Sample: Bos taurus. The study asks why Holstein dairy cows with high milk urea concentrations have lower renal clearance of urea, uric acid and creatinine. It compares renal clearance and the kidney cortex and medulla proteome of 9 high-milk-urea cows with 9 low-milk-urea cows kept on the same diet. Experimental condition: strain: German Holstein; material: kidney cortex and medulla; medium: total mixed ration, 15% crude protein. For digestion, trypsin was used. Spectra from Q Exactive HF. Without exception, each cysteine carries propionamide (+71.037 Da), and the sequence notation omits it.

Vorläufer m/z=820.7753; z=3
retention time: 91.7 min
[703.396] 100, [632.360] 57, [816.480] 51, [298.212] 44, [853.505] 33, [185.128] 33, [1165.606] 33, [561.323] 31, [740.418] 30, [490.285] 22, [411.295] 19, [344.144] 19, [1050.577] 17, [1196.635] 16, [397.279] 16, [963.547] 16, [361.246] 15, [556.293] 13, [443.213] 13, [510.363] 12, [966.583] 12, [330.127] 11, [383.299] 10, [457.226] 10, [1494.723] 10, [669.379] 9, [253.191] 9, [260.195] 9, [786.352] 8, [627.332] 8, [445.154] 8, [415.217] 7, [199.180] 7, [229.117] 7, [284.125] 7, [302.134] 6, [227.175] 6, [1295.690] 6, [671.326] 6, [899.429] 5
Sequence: IAIIVDDIIDDVDSFLAAAETLK (0.99)
Mods: none; Matched intensity: 91%; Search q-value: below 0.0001; Source protein: Phosphoribosyl pyrophosphate synthase-associated protein 2 (PRPSAP2, A2VDS0); Residues: 264-286; Species: Bos taurus; Measured neutral mass: 2459.304 Da
Marked peaks: 703.396 (y7), 632.360 (y6), 816.480 (y8), 298.212 (b3), 853.505 (b8), 185.128 (b2), 1165.606 (y11), 561.323 (y5), 740.418 (b7), 490.285 (y4), 411.295 (b4), 344.144 (int(DDI)), 1050.577 (y10), 1196.635 (b11), 397.279 (int(AIIV)), 963.547 (y9), 361.246 (y3), 443.213 (int(IVDD)), 510.363 (b5), 966.583 (b9), 330.127 (int(VDD)), 383.299 (a4), 457.226 (int(DDII)), 1494.723 (y14), 260.195 (y2), 445.154 (int(DDVD)), 415.217 (int(AETL)), 199.180 (int(II-CO)), 229.117 (int(DI)), 284.125 (int(VDS-H2O)), 302.134 (int(VDS)), 227.175 (int(II))